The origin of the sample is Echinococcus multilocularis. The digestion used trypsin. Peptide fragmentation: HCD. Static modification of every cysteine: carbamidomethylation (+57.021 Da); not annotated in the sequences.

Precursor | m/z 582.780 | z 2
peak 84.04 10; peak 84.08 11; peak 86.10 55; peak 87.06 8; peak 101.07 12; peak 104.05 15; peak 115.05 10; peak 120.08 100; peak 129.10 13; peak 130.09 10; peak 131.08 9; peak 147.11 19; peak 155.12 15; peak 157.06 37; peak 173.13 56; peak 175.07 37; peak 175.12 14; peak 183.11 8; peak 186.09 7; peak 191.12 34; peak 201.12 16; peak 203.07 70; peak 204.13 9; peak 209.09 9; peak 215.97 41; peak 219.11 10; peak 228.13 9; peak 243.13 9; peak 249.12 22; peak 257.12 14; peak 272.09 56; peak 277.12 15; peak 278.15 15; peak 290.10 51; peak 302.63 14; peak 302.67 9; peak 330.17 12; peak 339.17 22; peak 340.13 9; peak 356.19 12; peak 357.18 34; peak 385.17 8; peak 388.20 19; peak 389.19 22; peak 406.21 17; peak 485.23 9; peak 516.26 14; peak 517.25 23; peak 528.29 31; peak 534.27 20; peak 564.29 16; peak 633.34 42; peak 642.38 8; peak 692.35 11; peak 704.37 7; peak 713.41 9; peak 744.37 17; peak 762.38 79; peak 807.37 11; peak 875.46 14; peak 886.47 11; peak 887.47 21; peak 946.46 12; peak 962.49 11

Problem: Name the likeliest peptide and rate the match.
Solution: SDSIEVQQMK, 0.99

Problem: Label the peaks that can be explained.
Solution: y1 = 147.11 | y2 = 278.15 | y3 = 406.21 | y4 = 534.27 | y5 = 633.34 | y6 = 762.38 | y7 = 875.46 | y8 = 962.49 | b2 = 203.07 | b3 = 290.10 | y1-H2O = 129.10 | y1-NH3 = 130.09 | y3-H2O = 388.20 | y3-NH3 = 389.19 | y4-H2O = 516.26 | y4-NH3 = 517.25 | y6-H2O = 744.37 | b3-H2O = 272.09 | b4-H2O = 385.17 | a2 = 175.07 | internal SI-CO = 173.13 | internal SI-H2O = 183.11 | internal SI = 201.12 | internal VQ = 228.13 | internal IE = 243.13 | internal QQ = 257.12 | internal SIE = 330.17 | internal EVQ-H2O = 339.17 | internal VQQ = 356.19 | internal EVQ = 357.18 | internal EVQQ = 485.23 | imm. E-H2O = 84.04 | imm. K-NH3 = 84.08 | imm. L/I = 86.10 | imm. Q = 101.07 | imm. M = 104.05

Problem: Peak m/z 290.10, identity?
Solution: m/z 290.10 is b3: the first 3 residues (SDS), charge 1+.

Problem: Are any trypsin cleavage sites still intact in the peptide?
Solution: The peptide contains none.